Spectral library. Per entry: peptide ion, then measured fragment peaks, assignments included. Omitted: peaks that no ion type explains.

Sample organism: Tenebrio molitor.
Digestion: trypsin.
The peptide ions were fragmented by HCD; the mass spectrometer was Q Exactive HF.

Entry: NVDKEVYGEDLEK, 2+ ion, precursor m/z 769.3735
{129.102, 100} y1-H2O
{130.087, 37} y1-NH3
{136.076, 26} immonium Y
{147.113, 51} y1
{186.124, 45} a2
{214.119, 21} b2
{258.146, 16} y2-H2O
{586.282, 16} b5
{690.333, 21} y6
{760.865, 15} p-NH3²⁺
{853.398, 23} y7
{952.452, 22} y8
{1081.511, 25} y9
{1209.595, 15} y10
Conf.: high

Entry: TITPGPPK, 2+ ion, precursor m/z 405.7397
{127.087, 13} internal PG-CO
{129.102, 31} y1-H2O
{130.087, 11} y1-NH3
{147.113, 16} y1
{155.082, 12} internal PG
{187.144, 100} a2
{197.128, 10} b2-H2O
{215.139, 29} b2
{226.155, 7} y2-H2O
{244.166, 9} y2
{248.150, 6} y5²⁺
{341.218, 26} y3
{398.239, 22} y4
{495.293, 27} y5
{596.342, 30} y6
Conf.: high